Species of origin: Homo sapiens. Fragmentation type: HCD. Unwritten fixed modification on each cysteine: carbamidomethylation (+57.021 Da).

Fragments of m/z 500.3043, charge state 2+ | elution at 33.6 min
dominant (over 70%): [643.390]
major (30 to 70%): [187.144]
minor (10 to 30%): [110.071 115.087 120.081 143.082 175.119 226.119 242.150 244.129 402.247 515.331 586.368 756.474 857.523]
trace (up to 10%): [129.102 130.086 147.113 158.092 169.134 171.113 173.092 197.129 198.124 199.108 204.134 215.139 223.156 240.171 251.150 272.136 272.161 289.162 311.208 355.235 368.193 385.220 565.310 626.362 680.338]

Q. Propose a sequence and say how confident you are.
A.
1. AATLGAILNR | 99%

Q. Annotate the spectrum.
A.
115.087  a2
143.082  b2
158.092  y1-NH3
171.113  LG internal
173.092  AT internal
175.119  y1
187.144  TL-CO internal
197.129  TL-H2O internal
215.139  TL internal
226.119  b3-H2O
242.150  LGA internal
244.129  b3
272.136  y2-NH3
272.161  TLG internal
289.162  y2
355.235  LGAI internal
385.220  y3-NH3
402.247  y3
515.331  y4
586.368  y5
626.362  y6-NH3
643.390  y6
756.474  y7
857.523  y8

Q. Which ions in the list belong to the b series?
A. b2 and b3.

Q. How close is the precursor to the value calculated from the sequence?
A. Calculated m/z: 500.3009; error: +6.8 ppm.

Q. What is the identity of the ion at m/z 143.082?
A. The peak at m/z 143.082 is b2: the first 2 residues (AA), charge 1+.

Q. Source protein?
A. Hexokinase-1 (HK1, P19367), residues 387 to 396.